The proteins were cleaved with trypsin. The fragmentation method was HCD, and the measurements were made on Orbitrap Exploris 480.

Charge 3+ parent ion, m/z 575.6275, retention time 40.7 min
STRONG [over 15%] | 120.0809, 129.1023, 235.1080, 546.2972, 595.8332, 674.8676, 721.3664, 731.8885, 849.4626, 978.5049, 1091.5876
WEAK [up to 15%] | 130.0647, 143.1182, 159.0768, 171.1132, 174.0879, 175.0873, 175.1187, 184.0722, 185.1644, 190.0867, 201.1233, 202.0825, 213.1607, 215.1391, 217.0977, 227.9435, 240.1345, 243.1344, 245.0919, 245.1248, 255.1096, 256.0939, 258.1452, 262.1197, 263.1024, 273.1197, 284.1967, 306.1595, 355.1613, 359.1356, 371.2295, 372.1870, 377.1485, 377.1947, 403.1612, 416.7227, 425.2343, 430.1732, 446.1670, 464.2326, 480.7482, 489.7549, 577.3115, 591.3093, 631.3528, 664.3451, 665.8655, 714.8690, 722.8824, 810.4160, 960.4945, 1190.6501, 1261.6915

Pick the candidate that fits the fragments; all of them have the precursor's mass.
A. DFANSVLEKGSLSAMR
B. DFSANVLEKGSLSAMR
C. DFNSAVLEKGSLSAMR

C: DFNSAVLEKGSLSAMR. Matched fragment ions of the b and y series: 17 for A, 17 for B and 21 for C.

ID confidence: 99%
Labelled peaks:
y1+	175.1187
y2+	306.1595
y3+	377.1947
y4+	464.2326
y5+	577.3115
y6+	664.3451
y7+	721.3664
y8+	849.4626
y8++	425.2343
y9+	978.5049
y9++	489.7549
y10+	1091.5876
y10++	546.2972
y11+	1190.6501
y11++	595.8332
y12+	1261.6915
y12++	631.3528
y13++	674.8676
y14++	731.8885
b2+	263.1024
b3+	377.1485
y8-NH3++	416.7227
y9-H2O+	960.4945
y9-H2O++	480.7482
y13-H2O++	665.8655
y14-H2O++	722.8824
b2-H2O+	245.0919
b3-H2O+	359.1356
b4-H2O+	446.1670
a2+	235.1080
internal-AV-CO	143.1182
internal-SA	159.0768
internal-AV	171.1132
internal-NS-CO	174.0879
internal-NS-H2O	184.0722
internal-VL-CO	185.1644
internal-SL	201.1233
internal-NS	202.0825
internal-VL	213.1607
internal-LE-CO	215.1391
internal-EK-H2O	240.1345
internal-LE	243.1344
internal-NSA-H2O	255.1096
internal-EK	258.1452
internal-FN	262.1197
internal-NSA	273.1197
internal-AVL	284.1967
internal-LEK	371.2295
internal-NSAV	372.1870
F immonium	120.0809